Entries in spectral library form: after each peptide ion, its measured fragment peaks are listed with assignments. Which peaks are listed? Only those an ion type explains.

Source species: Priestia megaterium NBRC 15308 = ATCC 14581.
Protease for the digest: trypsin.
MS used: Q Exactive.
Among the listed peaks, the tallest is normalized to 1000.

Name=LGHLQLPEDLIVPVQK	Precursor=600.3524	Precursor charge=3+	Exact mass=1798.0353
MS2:
129.102 ... 257 "y1-H2O",
130.086 ... 79 "y1-NH3",
147.113 ... 92 "y1",
169.134 ... 196 "int VP-CO",
185.164 ... 177 "int IV-CO",
195.088 ... 51 "int GH",
197.129 ... 161 "int VP",
199.108 ... 90 "int PE-CO",
199.181 ... 67 "int LI-CO",
201.124 ... 107 "int DL-CO",
213.160 ... 75 "int IV",
227.102 ... 173 "int PE",
227.175 ... 40 "int LI",
228.134 ... 37 "int VQ",
229.118 ... 66 "int DL",
236.149 ... 44 "y4 2+",
242.150 ... 52 "int LQ",
257.160 ... 262 "y2-H2O",
258.144 ... 497 "y2-NH3",
275.171 ... 264 "y2",
290.161 ... 44 "b3-H2O",
296.196 ... 51 "int VPV",
308.172 ... 220 "b3",
324.121 ... 36 "int PED-H2O",
325.186 ... 222 "int PVQ",
342.129 ... 438 "int PED",
374.240 ... 60 "y3",
393.261 ... 46 "a4",
421.256 ... 80 "b4",
436.231 ... 60 "int GHLQ",
455.214 ... 93 "int LPED",
471.293 ... 1000 "y4",
531.304 ... 51 "b5-H2O",
532.287 ... 135 "b5-NH3",
549.314 ... 285 "b5",
570.362 ... 341 "y5",
634.403 ... 68 "a6",
645.377 ... 66 "b6-NH3",
662.399 ... 426 "b6",
683.441 ... 98 "y6",
1003.523 ... 178 "b9",
1116.610 ... 52 "b10"
//
Posterior probability: 0.99